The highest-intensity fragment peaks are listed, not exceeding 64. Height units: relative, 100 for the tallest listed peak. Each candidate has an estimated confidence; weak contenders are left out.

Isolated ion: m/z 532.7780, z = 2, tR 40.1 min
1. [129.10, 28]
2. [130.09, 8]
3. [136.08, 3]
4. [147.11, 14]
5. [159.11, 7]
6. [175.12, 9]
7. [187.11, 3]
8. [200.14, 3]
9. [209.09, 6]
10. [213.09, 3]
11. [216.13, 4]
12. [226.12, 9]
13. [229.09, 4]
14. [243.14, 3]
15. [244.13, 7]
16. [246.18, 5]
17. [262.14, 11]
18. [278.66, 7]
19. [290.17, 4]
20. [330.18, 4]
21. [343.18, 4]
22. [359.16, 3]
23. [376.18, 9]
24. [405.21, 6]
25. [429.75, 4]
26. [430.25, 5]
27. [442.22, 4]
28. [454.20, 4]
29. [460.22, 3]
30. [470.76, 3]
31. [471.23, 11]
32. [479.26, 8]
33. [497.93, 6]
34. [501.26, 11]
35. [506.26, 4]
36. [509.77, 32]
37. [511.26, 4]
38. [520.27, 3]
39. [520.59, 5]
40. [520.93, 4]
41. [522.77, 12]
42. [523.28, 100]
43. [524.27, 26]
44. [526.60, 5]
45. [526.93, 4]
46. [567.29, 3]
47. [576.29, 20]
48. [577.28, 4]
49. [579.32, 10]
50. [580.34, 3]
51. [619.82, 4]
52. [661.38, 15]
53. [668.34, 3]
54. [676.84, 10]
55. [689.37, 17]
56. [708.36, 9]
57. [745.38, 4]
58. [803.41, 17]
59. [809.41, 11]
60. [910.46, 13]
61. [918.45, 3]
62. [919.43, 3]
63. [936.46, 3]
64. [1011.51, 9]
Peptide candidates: {"RGFTNINS[Formyl]K": "90%"}
Molecular formula: C45H73N15O15; Error: +0.4 ppm; Explained intensity: 31%; Cleavages seen: 4 of 8; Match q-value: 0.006; Order not fixed by the main ion series: R1-N5
Annotation:
129.10	y1-18
130.09	y1-17
147.11	y1
244.13	y2-18
262.14	y2
343.18	b3-18
359.16	y3-17
376.18	y3
524.27	precursor-17^2
576.29	b5
661.38	a6
689.37	b6
803.41	b7
918.45	b8

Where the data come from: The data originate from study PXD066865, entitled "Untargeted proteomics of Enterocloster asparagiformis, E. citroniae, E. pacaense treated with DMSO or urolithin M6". Enzymatic digestion was performed using trypsin. The measurements were made on Orbitrap Fusion.